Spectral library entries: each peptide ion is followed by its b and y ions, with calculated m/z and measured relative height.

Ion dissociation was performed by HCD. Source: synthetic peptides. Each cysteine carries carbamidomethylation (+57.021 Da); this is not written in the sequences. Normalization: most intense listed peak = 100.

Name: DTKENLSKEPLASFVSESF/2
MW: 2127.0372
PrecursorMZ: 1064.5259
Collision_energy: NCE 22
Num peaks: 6
830.433 75 b15^2
938.470 75 b17^2
981.986 100 b18^2
1007.012 50 y18^2
1045.516 25 b9
1083.536 50 y10

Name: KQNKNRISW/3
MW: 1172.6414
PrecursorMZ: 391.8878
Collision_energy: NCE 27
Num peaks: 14
205.097 91 y1
257.161 5 b2
292.129 68 y2
371.204 73 b3
385.225 41 b6^2
402.230 9 y6^2
441.767 23 b7^2
459.251 45 y7^2
485.283 100 b8^2
499.299 9 b4
523.281 64 y8^2
561.314 27 y4
675.357 59 y5
803.452 14 y6

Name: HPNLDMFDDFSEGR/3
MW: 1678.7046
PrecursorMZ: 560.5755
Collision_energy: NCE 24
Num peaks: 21
175.119 3 y1
232.140 11 y2
298.145 11 y5^2
354.660 2 b6^2
355.659 2 y6^2
361.183 17 y3
413.172 2 y7^2
448.215 80 y4
462.246 7 b4
485.708 2 b8^2
486.707 6 y8^2
543.221 3 b9^2
577.273 36 b5
595.283 41 y5
708.313 100 b6
710.310 48 y6
825.337 59 y7
855.382 17 b7
970.409 8 b8
972.406 12 y8
1085.436 32 b9

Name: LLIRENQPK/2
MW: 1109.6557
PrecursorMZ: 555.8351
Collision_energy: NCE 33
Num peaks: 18
147.113 9 y1
227.175 19 b2
244.166 97 y2
370.227 2 b6^2
372.224 1 y3
434.256 9 b7^2
442.751 7 y7^2
482.782 1 b8^2
486.267 7 y4
496.361 5 b4
499.293 13 y8^2
615.310 3 y5
625.403 8 b5
739.446 22 b6
771.411 6 y6
867.505 100 b7
884.495 14 y7
997.579 3 y8

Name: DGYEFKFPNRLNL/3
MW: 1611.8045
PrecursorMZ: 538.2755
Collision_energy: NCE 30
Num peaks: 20
132.102 18 y1
173.056 11 b2
246.145 3 y2
336.119 10 b3
363.716 11 y6^2
437.251 4 y7^2
465.162 5 b4
501.298 18 y8^2
515.330 3 y4
574.832 32 y9^2
612.230 4 b5
629.373 11 y5
639.354 34 y10^2
720.885 15 y11^2
726.426 100 y6
741.362 4 b12^2
749.396 5 y12^2
873.494 40 y7
887.393 4 b7
1001.589 4 y8

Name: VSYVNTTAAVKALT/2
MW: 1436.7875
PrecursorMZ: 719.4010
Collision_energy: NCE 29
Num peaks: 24
120.066 16 y1
187.108 38 b2
233.150 21 y2
350.171 100 b3
432.282 97 y4
449.239 31 b4
531.350 24 y5
563.282 9 b5
567.811 2 b11^2
602.387 24 y6
603.330 17 b12^2
664.330 7 b6
673.424 26 y7
774.472 28 y8
836.415 3 b8
875.520 21 y9
907.452 9 b9
989.563 53 y10
1006.520 7 b10
1088.631 21 y11
1205.652 19 b12
1251.694 7 y12
1318.737 3 b13
1338.726 5 y13

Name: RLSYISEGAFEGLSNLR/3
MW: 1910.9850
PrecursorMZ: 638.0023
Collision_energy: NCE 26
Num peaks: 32
175.119 7 y1
288.203 6 y2
301.685 1 y5^2
360.706 2 b6^2
394.717 2 y7^2
402.246 12 y3
425.227 3 b7^2
453.738 19 b8^2
468.251 11 y8^2
489.278 34 y4
520.288 8 b4
562.790 5 b10^2
602.362 14 y5
627.312 2 b11^2
633.372 24 b5
640.318 1 y12^2
655.822 5 b12^2
659.383 100 y6
720.404 9 b6
755.880 1 b14^2
788.426 50 y7
849.446 11 b7
869.444 1 b16^2
906.468 31 b8
935.495 28 y8
977.505 74 b9
1006.532 3 y9
1063.553 7 y10
1124.573 13 b10
1253.616 2 b11
1279.628 2 y12
1310.638 9 b12